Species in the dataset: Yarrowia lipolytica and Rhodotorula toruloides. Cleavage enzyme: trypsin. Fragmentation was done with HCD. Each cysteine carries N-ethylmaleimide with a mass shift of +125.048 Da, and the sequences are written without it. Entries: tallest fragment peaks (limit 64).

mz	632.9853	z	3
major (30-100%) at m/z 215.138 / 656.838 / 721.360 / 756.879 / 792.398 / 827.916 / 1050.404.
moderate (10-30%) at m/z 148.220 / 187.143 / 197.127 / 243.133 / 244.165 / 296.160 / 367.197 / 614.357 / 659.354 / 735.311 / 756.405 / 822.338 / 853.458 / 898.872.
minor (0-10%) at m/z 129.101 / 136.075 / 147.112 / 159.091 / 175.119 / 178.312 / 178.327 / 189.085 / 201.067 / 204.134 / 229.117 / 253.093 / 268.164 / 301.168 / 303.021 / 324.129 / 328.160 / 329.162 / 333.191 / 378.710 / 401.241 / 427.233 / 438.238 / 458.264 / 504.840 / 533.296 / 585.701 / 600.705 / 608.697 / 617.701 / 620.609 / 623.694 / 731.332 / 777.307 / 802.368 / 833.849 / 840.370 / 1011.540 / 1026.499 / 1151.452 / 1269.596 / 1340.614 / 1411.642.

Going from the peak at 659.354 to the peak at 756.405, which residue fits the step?
With a residue mass of 97.053, proline (P) matches the gap of 97.051.

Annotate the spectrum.
147.112 [y1 +K], 244.165 [y2 +P], 659.354 [y6], 756.405 [y7 +P], 378.710 [y7 2+], 853.458 [y8 +P], 427.233 [y8 2+], 656.838 [y12 2+], 721.360 [y13 2+ +E], 756.879 [y14 2+ +A], 792.398 [y15 2+ +A], 827.916 [y16 2+ +A], 243.133 [b2 +EL], 129.101 [y1-H2O], 296.160 [b3-H2O], 367.197 [b4-H2O], 438.238 [b5-H2O], 215.138 [a2]

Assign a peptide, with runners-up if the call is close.
ELAAAESSREPPPGFNPK [0.99]

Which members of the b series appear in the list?
b2.

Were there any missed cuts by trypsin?
Number missed: 1, directly after R9.

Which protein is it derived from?
RHTO0S16e00210g1_1 (RHTO0S_16e00210g, A0A061BJF0, Rhodotorula toruloides), residues 159 to 176; number of other genes with the same peptide: 1.